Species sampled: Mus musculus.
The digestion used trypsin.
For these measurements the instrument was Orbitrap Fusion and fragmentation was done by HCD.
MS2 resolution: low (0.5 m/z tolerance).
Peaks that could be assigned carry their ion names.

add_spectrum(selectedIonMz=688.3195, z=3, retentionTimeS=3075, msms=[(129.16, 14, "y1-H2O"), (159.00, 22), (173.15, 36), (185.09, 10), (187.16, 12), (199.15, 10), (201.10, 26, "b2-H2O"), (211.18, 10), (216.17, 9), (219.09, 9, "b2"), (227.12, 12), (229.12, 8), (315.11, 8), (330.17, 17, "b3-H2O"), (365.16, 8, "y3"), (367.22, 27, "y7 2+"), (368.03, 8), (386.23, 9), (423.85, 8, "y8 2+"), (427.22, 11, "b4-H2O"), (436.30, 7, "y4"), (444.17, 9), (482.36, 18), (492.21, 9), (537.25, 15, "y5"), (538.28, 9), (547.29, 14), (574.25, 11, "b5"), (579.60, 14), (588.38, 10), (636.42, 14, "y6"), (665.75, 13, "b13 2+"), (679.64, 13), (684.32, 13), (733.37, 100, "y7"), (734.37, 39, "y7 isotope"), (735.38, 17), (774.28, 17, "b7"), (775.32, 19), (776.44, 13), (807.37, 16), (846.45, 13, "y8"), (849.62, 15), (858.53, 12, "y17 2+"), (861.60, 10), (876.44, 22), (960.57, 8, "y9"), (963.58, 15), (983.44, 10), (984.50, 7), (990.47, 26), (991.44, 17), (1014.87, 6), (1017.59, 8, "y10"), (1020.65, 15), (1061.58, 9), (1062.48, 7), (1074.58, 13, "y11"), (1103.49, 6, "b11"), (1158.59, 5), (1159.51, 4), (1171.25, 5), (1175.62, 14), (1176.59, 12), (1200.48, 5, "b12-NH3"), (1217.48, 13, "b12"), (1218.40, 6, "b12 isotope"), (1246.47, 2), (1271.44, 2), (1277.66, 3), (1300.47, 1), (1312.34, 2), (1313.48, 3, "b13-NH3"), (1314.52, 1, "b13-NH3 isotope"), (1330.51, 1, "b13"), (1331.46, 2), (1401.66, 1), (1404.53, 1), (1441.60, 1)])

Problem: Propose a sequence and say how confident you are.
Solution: MSEPEAETNGGNLPVTASMK
Confidence in the match: 98%

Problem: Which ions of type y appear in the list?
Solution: y3, y4, y5, y6, y7, y8, y9, y10, y11 and y17.

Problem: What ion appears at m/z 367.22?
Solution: m/z 367.22 is labelled y7 2+, which refers to the last 7 residues (PVTASMK), charge 2+.